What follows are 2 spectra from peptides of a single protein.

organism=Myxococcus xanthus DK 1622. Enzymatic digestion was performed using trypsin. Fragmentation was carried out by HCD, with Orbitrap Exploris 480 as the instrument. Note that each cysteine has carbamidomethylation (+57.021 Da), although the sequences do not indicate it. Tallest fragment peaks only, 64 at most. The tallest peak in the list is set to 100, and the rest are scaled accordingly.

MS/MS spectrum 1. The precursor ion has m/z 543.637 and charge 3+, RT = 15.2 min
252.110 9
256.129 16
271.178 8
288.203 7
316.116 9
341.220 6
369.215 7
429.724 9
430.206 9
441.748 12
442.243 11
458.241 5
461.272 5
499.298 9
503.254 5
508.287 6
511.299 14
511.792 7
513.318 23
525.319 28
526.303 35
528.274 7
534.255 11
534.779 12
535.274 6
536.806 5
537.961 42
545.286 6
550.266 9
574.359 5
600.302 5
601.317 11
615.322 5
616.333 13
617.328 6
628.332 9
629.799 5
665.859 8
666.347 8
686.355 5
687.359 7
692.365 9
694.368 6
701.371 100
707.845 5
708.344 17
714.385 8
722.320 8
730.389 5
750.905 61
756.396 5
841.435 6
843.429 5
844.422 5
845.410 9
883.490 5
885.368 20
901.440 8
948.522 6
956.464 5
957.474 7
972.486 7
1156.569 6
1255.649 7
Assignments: 461.272 (y4) | 574.359 (y5) | 536.806 (y9^2) | 665.859 (y11^2) | 701.371 (y12^2) | 750.905 (y13^2) | 528.274 (b9^2) | 1255.649 (b11) | 628.332 (b11^2) | 692.365 (b12^2) | 537.961 (precursor-17^3)
Suggested sequence: KVAEENRLDISQVK, confident, 99%

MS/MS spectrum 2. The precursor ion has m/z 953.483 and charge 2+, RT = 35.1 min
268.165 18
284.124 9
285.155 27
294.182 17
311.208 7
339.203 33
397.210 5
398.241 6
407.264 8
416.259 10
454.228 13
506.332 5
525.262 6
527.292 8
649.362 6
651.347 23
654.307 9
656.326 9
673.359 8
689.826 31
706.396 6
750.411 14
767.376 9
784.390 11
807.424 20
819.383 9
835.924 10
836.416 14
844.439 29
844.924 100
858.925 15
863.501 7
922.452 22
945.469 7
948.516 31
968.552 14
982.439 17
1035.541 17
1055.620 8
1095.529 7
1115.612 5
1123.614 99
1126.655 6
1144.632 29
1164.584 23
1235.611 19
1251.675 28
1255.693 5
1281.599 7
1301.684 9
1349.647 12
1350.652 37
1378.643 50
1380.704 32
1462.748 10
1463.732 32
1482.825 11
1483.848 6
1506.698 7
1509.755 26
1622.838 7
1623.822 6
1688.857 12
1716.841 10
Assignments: 294.182 (y2) | 407.264 (y3) | 506.332 (y4) | 750.411 (y6) | 807.424 (y7) | 922.452 (y8) | 1035.541 (y9) | 1164.584 (y10) | 1235.611 (y11) | 1349.647 (y12) | 1462.748 (y13) | 844.439 (y15^2) | 835.924 (y15-17^2)
Suggested sequence: AFPQINAEIDGEDVIFK, confident, 99%
Likely also present: VHLLDAGLEPVPLGAPGELYCAGDGLAR, 3+, precursor 954.16. Ions: 416.259 (y4) | 819.383 (y8) | 948.516 (b9) | 982.439 (y9) | 1095.529 (y10) | 1144.632 (b11) | 1281.599 (y12) | 1378.643 (y13) | 1482.825 (b15) | 1506.698 (y15) | 1716.841 (y17)

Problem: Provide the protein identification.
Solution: Dihydrolipoyllysine-residue succinyltransferase component of 2-oxoglutarate dehydrogenase complex (sucB, Q1CZK2).

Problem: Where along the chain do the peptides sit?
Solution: KVAEENRLDISQVK (117-130), AFPQINAEIDGEDVIFK (241-257).

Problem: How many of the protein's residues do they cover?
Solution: Coverage = 31/398 residues = 8%.